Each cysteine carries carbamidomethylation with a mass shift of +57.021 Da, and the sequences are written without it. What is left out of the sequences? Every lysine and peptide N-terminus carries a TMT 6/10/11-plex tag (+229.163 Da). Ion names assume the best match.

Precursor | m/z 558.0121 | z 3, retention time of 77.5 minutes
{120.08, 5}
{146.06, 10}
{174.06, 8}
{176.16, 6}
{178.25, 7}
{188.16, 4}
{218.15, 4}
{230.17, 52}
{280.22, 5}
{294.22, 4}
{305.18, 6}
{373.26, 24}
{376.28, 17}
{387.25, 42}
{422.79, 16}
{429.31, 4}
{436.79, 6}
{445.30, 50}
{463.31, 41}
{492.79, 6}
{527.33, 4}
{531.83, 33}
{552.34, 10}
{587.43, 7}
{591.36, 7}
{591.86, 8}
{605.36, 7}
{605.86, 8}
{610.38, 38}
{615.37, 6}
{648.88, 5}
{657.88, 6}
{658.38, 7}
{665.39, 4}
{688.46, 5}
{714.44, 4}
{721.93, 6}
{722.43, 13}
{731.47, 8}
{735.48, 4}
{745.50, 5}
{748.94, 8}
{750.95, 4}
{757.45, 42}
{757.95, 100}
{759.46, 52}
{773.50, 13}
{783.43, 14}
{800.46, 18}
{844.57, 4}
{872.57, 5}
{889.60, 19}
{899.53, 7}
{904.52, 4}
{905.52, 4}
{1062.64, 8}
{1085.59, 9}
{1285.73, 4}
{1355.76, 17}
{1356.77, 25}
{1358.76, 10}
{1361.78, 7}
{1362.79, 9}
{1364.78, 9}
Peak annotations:
120.08	imm F
230.17	tag ion
294.22	b(1)^2
376.28	y(1)
387.25	b(3)^2
436.79	b(4)^2
445.30	y(2)-H2O
463.31	y(2)
531.83	b(5)^2
587.43	b(1)
605.36	b(6)^2
605.86	b(6)^2 iso1
610.38	y(3)
648.88	b(7)^2
745.50	a(3)
773.50	b(3)
783.43	y(4)-NH3
800.46	y(4)
844.57	a(4)
872.57	b(4)
899.53	y(5)
1062.64	b(5)
1085.59	y(7)
Leading candidate: KGEVW[+3.9949]FSK
Estimated probability: 90%
Mods: oxidation to kynurenine on W5 | Molecular formula: C70[13C]12H129N14[15N]3O19 | Calculated monoisotopic mass: 1670.9964 Da | Precursor mass error: +10.8 ppm | Precursor neutral mass: 1671.014 Da | Stretches of unproven order: G2-E3

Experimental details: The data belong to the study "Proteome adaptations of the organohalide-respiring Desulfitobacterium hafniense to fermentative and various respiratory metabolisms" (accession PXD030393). The sample analysed here came from Desulfitobacterium hafniense DCB-2. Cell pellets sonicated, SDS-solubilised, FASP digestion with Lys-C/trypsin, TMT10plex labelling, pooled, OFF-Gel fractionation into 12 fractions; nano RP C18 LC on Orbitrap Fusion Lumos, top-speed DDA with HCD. Sample conditions: strain: DCB-2; material: cells; extract: OFF-Gel peptide fraction; fraction: 11. The enzyme used for digestion was trypsin. Instrument: Orbitrap Fusion Lumos (fragmentation by HCD).